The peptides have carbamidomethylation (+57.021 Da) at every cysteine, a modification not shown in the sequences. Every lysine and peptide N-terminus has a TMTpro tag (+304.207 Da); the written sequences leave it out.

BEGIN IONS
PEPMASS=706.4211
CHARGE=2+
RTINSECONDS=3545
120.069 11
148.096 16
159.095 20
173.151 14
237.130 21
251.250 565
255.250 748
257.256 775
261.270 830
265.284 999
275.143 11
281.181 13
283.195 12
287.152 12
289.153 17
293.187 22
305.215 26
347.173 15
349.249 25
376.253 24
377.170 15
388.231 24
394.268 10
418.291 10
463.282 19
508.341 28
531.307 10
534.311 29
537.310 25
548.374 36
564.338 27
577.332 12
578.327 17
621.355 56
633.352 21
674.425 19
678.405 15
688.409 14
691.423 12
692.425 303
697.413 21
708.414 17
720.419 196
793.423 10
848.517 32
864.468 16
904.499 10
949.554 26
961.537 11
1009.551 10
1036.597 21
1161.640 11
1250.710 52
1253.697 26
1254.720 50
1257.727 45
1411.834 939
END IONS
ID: ASTGVPSGK
How sure: probable
Modified residues: only the fixed ones
Molecular formula: C49[13C]14H108N12[15N]4O19
Monoisotopic mass: 1410.8328 Da
Mass error: -3.6 ppm
Matched intensity: 28%
Bonds covered: 7 of 8
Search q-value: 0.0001
Peak assignments:
tag ion	305.215
b1	376.253
b2	463.282
y2	508.341
b3	564.338
b4	621.355
y4-H2O	674.425
y4	692.425
precursor-H2O++	697.413
b5	720.419
y6	848.517
b7	904.499
y7	949.554
b8	961.537
y8	1036.597
precursor	1411.834

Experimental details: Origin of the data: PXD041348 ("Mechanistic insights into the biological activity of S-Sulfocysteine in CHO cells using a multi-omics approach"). Taxonomy: Cricetulus griseus. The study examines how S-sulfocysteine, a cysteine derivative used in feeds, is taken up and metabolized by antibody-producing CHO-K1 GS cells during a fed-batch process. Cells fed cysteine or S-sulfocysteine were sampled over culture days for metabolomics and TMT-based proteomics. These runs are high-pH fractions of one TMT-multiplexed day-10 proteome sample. The protein sample was treated with trypsin for digestion. Instrument | timsTOF Pro.